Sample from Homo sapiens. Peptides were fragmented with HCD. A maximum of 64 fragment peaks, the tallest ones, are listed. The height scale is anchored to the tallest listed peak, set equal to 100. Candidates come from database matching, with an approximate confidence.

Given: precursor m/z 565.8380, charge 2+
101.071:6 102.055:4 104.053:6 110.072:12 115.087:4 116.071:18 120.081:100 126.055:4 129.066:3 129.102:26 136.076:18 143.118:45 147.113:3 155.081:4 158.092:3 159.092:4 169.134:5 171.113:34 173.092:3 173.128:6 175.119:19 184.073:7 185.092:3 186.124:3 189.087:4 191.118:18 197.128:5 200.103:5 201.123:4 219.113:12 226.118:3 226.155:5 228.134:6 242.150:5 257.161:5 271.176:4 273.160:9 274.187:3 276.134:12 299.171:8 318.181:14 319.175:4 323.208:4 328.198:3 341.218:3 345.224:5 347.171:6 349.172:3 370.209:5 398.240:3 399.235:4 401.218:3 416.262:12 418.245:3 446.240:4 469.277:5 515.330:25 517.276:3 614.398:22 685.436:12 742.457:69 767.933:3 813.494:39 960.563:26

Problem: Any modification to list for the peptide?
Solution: Modifications to report: none.

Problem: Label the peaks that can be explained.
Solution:
mz,ion
175.119,y1+ +R
274.187,y2+ +V
345.224,y3+ +A
416.262,y4+ +A
515.330,y5+ +V
614.398,y6+ +V
685.436,y7+ +A
742.457,y8+ +G
813.494,y9+ +A
960.563,y10+ +F
171.113,b2+ +AV
318.181,b3+ +F
446.240,b5+ +AG
517.276,b6+ +A
158.092,y1-NH3+
257.161,y2-NH3+
328.198,y3-NH3+
399.235,y4-NH3+
143.118,a2+
418.245,a5+
101.071,int AG-CO
129.066,int AG
191.118,int FA-CO
200.103,int AGA
219.113,int FA
228.134,int GAV
242.150,int VAA
276.134,int FAG
299.171,int AGAV
341.218,int AVVA
347.171,int FAGA
120.081,Imm-F

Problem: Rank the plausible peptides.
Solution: AVFAGAVVAAVR
Match confidence: 0.99

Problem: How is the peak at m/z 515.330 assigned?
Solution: That peak, m/z 515.330, is y5+: the last 5 residues (VAAVR), charge 1+.

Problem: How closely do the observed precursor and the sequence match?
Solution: The mass error is +0.6 ppm, as the calculated m/z is 565.8377.

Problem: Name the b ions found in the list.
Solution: b2, b3, b5 and b6.